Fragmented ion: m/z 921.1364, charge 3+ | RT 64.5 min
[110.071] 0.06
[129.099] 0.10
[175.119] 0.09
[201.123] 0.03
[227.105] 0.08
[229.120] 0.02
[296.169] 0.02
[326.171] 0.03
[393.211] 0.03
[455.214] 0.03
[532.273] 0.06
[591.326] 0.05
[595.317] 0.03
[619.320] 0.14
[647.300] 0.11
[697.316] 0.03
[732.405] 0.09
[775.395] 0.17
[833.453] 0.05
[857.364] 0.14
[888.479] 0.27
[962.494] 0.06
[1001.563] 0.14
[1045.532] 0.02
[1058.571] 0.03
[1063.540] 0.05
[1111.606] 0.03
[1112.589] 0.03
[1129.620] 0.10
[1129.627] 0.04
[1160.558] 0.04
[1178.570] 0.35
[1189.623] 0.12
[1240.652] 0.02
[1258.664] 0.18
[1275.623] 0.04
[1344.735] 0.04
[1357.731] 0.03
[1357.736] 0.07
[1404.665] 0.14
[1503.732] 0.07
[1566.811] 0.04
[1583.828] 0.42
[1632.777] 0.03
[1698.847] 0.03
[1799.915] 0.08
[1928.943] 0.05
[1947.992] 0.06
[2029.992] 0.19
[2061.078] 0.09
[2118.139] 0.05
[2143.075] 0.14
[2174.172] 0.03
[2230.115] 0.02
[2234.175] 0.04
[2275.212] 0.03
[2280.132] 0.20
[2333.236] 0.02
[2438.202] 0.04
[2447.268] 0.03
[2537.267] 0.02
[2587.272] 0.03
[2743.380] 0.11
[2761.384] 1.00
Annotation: 175.119 (y1 +R); 532.273 (y4 +EID); 647.300 (y5 +D); 775.395 (y6 +K); 888.479 (y7 +I); 1001.563 (y8 +I); 1129.620 (y9 +Q); 1258.664 (y10 +E); 1357.731 (y11 +V); 1583.828 (y13 +PE); 1698.847 (y14 +D); 1799.915 (y15 +T); 1928.943 (y16 +E); 2029.992 (y17 +T); 2143.075 (y18 +L); 2280.132 (y19 +H); 2438.202 (y21 +SA); 2537.267 (y22 +V); 619.320 (b6); 732.405 (b7 +L); 833.453 (b8 +T); 962.494 (b9 +E); 1063.540 (b10 +T); 1178.570 (b11 +D); 1275.623 (b12 +P); 1404.665 (b13 +E); 1503.732 (b14 +V); 1632.777 (b15 +E); 2230.115 (b20); 2587.272 (b23 +EID); 1111.606 (y9-18); 1112.589 (y9-17); 1240.652 (y10-18); 1566.811 (y13-17); 393.211 (b4-18); 1045.532 (b10-18); 1160.558 (b11-18); 591.326 (a6); 2761.384 (precursor); 201.123 (internal EV-28); 229.120 (internal EV); 326.171 (internal PEV); 455.214 (internal PEVE); 110.071 (imm. H)
Best match: (-17.03)-QLVSAHLTETDPEVEQIIKDEIDR
Chance of being right: 0.99
Other possibilities: none found
Chemical formula: C119H193N31O44
Calculated mass: 2760.3818 Da
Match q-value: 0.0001
Observed mass: 2760.387 Da

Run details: Enzyme used for proteolysis: trypsin.